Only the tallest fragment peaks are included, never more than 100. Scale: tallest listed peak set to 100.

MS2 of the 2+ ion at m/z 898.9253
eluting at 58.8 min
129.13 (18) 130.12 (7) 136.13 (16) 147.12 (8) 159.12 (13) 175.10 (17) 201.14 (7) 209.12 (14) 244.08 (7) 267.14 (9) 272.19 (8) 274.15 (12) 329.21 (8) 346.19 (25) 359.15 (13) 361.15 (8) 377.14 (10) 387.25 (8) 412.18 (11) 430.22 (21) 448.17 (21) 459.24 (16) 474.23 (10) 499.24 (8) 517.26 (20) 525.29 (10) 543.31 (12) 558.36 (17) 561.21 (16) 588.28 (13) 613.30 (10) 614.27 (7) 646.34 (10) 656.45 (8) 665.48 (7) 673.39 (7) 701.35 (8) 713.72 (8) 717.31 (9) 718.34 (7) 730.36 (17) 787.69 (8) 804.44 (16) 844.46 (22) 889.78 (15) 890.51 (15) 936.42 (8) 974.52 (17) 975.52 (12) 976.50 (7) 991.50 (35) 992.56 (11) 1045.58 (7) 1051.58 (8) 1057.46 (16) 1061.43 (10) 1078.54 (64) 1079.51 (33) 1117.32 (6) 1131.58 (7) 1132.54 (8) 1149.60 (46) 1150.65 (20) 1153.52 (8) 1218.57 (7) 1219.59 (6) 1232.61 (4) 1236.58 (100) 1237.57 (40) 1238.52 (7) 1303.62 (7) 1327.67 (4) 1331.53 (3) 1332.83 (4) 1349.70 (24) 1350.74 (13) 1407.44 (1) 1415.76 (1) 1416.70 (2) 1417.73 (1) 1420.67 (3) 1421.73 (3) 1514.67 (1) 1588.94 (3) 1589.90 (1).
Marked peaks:
1236.58 y(12)
1078.54 y(10)
1149.60 y(11)
1237.57 y(12) M+1
991.50 y(9)
1079.51 y(10) M+1
346.19 y(3)
1349.70 y(13)
844.46 y(8)
430.22 b(5)-H2O
448.17 b(5)
1150.65 y(11) M+1
730.36 y(7)
558.36 y(5)
974.52 y(9)-NH3
175.10 b(2) or y(1)
561.21 b(6)
459.24 y(4)
889.78 precursor-H2O²⁺
359.15 b(4)-H2O
1350.74 y(13) M+1
543.31 b(6)-H2O
975.52 y(9)-NH3 M+1
992.56 y(9) M+1
1061.43 y(10)-NH3
377.14 b(4)
701.35 b(8)-H2O
329.21 y(3)-NH3
147.12 a(2)
1132.54 y(11)-NH3
656.45 y(6)-NH3
272.19 y(2)-NH3
244.08 b(3)-H2O
673.39 y(6)
1218.57 y(12)-H2O
1131.58 y(11)-H2O
1421.73 y(14) M+1
1420.67 y(14)
1331.53 y(13)-H2O
Match: SSSDALSASFNGDVLGNR 0.99
Mods: none
Chemical formula: C73H117N23O30
Bonds covered: 12 of 17
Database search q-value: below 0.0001
From protein: Rho GTPase-activating protein 32 (Arhgap32, Q811P8)
Protein positions: 730-747
Species: Mus musculus
Precursor neutral mass: 1795.836 Da

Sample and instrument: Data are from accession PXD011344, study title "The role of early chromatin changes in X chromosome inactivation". Sample from Mus musculus. Sample conditions: strain: TX1072 female embryonic stem cell line or derived clone; material: embryonic stem cell nuclear extract; extract: anti-FLAG immunoprecipitation, on-bead digest. Proteins were digested with trypsin. Instrument used: Orbitrap Fusion. Fragmentation used: HCD. Expect fragment mass errors of up to 0.5 m/z.